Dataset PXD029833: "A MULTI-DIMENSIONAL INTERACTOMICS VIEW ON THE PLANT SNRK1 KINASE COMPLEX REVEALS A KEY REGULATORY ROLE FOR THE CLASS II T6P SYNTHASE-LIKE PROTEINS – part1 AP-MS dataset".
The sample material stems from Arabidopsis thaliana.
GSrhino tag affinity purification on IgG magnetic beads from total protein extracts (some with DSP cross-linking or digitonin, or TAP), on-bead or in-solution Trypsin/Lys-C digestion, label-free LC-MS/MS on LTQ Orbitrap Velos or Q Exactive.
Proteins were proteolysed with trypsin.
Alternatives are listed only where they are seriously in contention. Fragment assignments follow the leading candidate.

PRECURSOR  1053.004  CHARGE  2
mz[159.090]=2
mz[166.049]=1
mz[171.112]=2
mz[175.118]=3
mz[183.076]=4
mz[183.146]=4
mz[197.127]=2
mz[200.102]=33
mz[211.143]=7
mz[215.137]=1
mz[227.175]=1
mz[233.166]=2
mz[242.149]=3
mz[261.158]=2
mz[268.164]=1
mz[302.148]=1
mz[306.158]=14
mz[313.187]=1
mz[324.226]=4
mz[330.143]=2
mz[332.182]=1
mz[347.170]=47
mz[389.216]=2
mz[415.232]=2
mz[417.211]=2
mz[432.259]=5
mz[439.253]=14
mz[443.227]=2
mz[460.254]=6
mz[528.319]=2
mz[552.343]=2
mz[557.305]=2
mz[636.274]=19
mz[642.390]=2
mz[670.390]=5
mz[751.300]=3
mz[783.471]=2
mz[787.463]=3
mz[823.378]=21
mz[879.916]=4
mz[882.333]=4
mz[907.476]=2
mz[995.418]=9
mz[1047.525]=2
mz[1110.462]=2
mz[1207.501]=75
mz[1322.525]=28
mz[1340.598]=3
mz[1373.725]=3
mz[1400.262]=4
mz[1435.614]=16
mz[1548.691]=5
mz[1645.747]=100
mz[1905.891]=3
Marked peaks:
y15	1645.747
y11	1207.501
b3	347.170
b2	200.102
y12	1322.525
y15²⁺	823.378
y6	636.274
y13	1435.614
int(PLLD)	439.253
y2	306.158
y9	995.418
int(LP)	211.143
b4	460.254
a4	432.259
y14	1548.691
b6	670.390
b2-NH3	183.076
int(LP-CO)	183.146
int(LPL)	324.226
y16²⁺	879.916
y8	882.333
y17	1905.891
y1	175.118
y7	751.300
b4-NH3	443.227
int(FL-CO)	233.166
b7	783.471
b5	557.305
int(FL)	261.158
a6	642.390
b3-NH3	330.143
int(QFL)	389.216
int(LL)	227.175
Potential peptides: {"AQFLPLLDPDLMDGASDMR": "confident, 99%"}
Mods: none; Molecular formula: C91H145N23O30S2; Calculated mass: 2103.9969 Da; Backbone bonds with an ion: 13 of 18; Order not shown by the fragments: A1-Q2, P9-D10, G14-D17